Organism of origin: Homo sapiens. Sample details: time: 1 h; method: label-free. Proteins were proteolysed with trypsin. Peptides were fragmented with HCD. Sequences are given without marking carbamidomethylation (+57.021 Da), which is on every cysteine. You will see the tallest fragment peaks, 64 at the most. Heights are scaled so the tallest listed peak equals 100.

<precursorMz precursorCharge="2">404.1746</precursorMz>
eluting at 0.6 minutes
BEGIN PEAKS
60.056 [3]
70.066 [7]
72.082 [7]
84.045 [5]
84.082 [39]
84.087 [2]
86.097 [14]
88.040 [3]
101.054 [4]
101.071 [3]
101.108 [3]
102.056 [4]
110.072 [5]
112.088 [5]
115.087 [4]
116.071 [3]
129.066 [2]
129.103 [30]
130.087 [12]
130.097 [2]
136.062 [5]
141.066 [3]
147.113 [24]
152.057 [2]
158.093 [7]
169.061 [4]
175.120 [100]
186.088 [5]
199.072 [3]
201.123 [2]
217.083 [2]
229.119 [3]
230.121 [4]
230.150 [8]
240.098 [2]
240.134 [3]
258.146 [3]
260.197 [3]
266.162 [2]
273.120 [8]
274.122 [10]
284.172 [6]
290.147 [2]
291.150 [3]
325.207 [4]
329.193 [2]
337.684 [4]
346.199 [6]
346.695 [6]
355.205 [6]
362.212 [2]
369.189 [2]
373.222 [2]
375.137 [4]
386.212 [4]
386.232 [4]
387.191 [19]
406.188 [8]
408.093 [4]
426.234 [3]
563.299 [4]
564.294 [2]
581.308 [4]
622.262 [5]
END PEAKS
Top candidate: ANSEACR (50%)
Matched peaks:
- 175.120: y1+
- 406.188: y3+
- 273.120: b3+
- 158.093: a2+
- 622.262: y5+
- 186.088: b2+
- 84.045: E-H2O immonium
- 112.088: R-NH3 immonium
- 102.056: E immonium
- 169.061: b2-NH3+